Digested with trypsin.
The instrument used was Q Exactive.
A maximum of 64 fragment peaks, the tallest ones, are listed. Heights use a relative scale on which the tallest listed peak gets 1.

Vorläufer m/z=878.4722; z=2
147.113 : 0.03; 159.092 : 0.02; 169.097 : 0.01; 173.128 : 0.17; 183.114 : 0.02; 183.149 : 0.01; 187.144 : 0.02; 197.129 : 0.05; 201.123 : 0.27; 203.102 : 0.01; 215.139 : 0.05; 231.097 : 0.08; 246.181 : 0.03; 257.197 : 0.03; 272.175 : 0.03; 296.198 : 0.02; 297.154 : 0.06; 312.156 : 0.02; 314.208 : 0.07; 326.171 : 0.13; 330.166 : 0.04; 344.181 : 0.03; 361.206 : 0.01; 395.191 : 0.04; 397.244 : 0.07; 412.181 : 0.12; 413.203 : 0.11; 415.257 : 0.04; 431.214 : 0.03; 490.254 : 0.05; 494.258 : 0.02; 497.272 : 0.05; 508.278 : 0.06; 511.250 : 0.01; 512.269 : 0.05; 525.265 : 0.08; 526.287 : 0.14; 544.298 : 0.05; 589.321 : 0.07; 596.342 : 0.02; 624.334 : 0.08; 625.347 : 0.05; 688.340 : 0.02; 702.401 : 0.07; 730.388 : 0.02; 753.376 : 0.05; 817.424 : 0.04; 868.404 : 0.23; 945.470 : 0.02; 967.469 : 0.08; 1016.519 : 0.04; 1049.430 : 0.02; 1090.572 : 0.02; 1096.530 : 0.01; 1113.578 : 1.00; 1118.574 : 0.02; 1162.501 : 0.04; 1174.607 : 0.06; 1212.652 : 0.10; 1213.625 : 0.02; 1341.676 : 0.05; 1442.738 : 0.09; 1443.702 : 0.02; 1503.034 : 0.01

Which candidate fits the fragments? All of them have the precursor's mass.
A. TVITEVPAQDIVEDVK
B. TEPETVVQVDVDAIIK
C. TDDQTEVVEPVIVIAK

Answer A: TVITEVPAQDIVEDVK.

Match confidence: very strong, 99%
Assignments:
- y1+, 147.113
- internal PA, 169.097
- a2+, 173.128
- b2-H2O+, 183.114
- internal IT-CO, 187.144
- internal VP, 197.129
- b2+, 201.123
- internal TE-CO, 203.102
- internal IT, 215.139
- internal TE, 231.097
- y2+, 246.181
- b3-H2O+, 296.198
- internal PAQ, 297.154
- internal TEV-H2O, 312.156
- b3+, 314.208
- internal EVP, 326.171
- internal TEV, 330.166
- y3-NH3+, 344.181
- y3+, 361.206
- b4-H2O+, 397.244
- internal PAQD, 412.181
- b4+, 415.257
- y4+, 490.254
- internal PAQDI, 525.265
- b5-H2O+, 526.287
- b5+, 544.298
- y5+, 589.321
- internal PAQDIV, 624.334
- b6-H2O+, 625.347
- y6+, 702.401
- y7+, 817.424
- y8+, 945.470
- y9+, 1016.519
- y10+, 1113.578
- y11+, 1212.652
- y12+, 1341.676
- y13+, 1442.738